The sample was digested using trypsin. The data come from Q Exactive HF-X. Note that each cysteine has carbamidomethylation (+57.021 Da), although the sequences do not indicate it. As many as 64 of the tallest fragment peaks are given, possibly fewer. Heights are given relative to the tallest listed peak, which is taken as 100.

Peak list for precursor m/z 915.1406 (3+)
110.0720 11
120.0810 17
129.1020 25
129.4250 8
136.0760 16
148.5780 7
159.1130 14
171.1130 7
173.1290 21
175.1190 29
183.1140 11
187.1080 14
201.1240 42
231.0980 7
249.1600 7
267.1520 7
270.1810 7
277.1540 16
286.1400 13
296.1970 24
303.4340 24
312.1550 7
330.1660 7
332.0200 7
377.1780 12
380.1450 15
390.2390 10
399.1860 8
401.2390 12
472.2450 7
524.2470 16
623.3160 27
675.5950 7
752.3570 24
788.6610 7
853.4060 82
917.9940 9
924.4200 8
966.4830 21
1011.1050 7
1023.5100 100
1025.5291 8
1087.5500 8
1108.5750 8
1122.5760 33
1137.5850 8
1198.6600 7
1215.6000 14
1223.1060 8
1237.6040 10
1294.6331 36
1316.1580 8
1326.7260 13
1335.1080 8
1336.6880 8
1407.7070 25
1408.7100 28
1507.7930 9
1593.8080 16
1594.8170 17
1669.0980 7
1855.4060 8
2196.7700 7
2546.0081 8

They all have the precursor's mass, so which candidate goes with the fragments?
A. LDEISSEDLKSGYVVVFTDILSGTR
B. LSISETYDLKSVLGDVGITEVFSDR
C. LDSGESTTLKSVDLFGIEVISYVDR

Answer: B
Matched b and y ions by option: 2 for A, 19 for B and 2 for C.

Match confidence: secure, 99%
Assigned peaks: 1023.51 (y9), 853.41 (y7), 201.12 (b2), 1294.63 (y12), 1122.58 (y10), 175.12 (y1), 1408.71 (y13 13C), 623.32 (y5), 1407.71 (y13), 296.20 (b3-H2O), 752.36 (y6), 173.13 (a2), 966.48 (y8), 1594.82 (y15 13C), 120.08 (imm(F)), 524.25 (y4), 1593.81 (y15), 136.08 (imm(Y)), 380.15 (internal-TYD), 1215.60 (y22 2+), 187.11 (internal-SV), 159.11 (internal-SV-CO), 286.14 (internal-LGD), 377.18 (y3), 401.24 (b4), 183.11 (b2-H2O), 1237.60 (y11), 917.99 (y17 2+), 1336.69 (b12), 270.18 (internal-VLG), 231.10 (internal-ET), 330.17 (internal-ISE), 171.11 (internal-LG), 312.16 (y5 2+)